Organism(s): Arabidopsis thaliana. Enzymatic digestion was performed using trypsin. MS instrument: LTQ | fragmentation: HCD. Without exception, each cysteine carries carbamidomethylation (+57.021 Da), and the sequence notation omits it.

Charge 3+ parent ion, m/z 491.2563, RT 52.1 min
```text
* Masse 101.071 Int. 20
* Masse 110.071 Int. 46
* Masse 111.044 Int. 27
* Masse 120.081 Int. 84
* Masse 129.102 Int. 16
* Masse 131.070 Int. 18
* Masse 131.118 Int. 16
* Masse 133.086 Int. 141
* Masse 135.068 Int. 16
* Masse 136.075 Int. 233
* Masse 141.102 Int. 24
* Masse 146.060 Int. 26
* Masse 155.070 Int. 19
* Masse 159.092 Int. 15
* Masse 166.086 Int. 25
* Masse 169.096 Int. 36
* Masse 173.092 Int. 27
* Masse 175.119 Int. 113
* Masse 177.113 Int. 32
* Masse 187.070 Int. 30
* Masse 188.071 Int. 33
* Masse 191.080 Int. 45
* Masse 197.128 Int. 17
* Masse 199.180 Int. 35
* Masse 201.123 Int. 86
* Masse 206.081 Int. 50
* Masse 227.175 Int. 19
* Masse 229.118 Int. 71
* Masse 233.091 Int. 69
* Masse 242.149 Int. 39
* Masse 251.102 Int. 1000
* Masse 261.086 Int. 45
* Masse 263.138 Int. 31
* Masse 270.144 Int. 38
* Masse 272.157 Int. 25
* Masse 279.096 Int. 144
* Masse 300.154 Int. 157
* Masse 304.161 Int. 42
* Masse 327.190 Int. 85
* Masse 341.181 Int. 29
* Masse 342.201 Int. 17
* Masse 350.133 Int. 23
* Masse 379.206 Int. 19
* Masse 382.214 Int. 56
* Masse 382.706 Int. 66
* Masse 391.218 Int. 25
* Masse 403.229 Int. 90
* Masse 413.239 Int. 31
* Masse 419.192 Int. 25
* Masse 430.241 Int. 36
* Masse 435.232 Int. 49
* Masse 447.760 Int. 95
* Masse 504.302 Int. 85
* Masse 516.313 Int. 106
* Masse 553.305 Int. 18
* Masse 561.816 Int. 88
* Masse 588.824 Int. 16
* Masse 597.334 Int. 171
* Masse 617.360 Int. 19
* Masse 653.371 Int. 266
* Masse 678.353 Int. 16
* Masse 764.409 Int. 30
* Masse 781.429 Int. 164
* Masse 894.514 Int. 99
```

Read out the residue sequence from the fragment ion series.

Precursor: m/z 491.2563; charge: 3+; neutral mass: 1470.747 Da.

The y series goes from the C-terminus, and its starting value is water plus a proton (19.018):
y1 175.119: +156.101 = R
y2 304.161: +129.042 = E
y3 403.229: +99.068 = V
y4 516.313: +113.084 = L/I
y5 653.371: +137.058 = H
y6 781.429: +128.058 = Q
y7 894.514: +113.085 = L/I
Taking the last y ion from MH+ leaves 577.24 = an unresolved gap

b series, N-terminal end first, starting from the mass of a proton (1.007):
b2 279.096: +278.089 = a gap (could be D + Y, or M + M(+15.99), in either order)
b3 350.133: +71.037 = A

Given the precursor mass, the b ion at 350.133 and the y ion at 894.514 break bonds that are 228.11 apart: a gap (could be D + L/I, or E + V, in either order)

Putting the steps together: [gap 278.089]A[gap 228.11]LQHLVER. This is not a full sequence. I and L are not distinguished.

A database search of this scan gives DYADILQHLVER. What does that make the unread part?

DY weighs 278.090, for the gap of 278.089.
DI weighs 228.111, for the gap of 228.11.
The peptide's calculated mass is 1470.747 Da.

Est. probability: 0.99
Peak assignments: 251.102 -> a2 | 653.371 -> y5 | 136.075 -> imm Y | 597.334 -> y10++ | 781.429 -> y6 | 300.154 -> internal ADI | 279.096 -> b2 | 175.119 -> y1 | 516.313 -> y4 | 894.514 -> y7 | 447.760 -> y7++ | 403.229 -> y3 | 561.816 -> y9++ | 201.123 -> internal DI-CO | 504.302 -> y8++ | 327.190 -> y5++ | 229.118 -> internal DI | 382.706 -> y6-NH3++ | 382.214 -> y6-H2O++ | 110.071 -> imm H | 261.086 -> b2-H2O | 304.161 -> y2 | 242.149 -> internal LQ | 199.180 -> internal IL-CO | 413.239 -> internal ADIL | 764.409 -> y6-NH3 | 187.070 -> internal AD | 391.218 -> y6++ | 350.133 -> b3 | 101.071 -> imm Q | 379.206 -> internal LQH | 227.175 -> internal IL | 553.305 -> y9-NH3++ | 342.201 -> internal DIL | 588.824 -> y10-NH3++